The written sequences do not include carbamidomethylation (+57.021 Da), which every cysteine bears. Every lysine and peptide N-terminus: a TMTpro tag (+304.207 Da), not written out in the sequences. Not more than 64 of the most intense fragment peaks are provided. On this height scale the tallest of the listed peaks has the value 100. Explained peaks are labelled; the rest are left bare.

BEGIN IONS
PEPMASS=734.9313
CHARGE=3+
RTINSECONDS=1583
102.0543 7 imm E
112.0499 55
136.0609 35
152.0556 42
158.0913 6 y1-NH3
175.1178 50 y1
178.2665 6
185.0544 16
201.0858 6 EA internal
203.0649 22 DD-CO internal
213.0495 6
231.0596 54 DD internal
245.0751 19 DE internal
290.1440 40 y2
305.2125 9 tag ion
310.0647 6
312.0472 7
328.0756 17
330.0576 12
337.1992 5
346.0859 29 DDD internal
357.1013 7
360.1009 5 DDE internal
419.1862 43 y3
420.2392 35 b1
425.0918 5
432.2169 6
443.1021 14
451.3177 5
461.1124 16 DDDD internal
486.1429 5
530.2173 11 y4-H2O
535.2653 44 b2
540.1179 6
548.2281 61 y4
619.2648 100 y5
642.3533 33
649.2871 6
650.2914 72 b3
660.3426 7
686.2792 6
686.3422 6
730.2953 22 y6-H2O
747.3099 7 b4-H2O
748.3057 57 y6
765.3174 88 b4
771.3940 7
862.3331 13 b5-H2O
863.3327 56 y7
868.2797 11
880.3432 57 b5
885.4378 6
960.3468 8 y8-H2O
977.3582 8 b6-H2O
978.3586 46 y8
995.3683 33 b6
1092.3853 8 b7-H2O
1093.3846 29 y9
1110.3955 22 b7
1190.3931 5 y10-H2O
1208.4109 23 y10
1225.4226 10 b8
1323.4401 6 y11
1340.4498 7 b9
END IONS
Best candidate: DDDDDDDDDDEAEEDR
Estimated probability: 0.99
Monoisotopic mass: 2201.7801 Da | Precursor mass error: -3.6 ppm | Measured neutral mass: 2201.772 Da

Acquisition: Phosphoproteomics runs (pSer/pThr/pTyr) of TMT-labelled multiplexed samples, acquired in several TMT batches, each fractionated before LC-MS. Recorded for this sample: fraction: 1. Proteolysis was carried out with trypsin. Peptides were fragmented with HCD.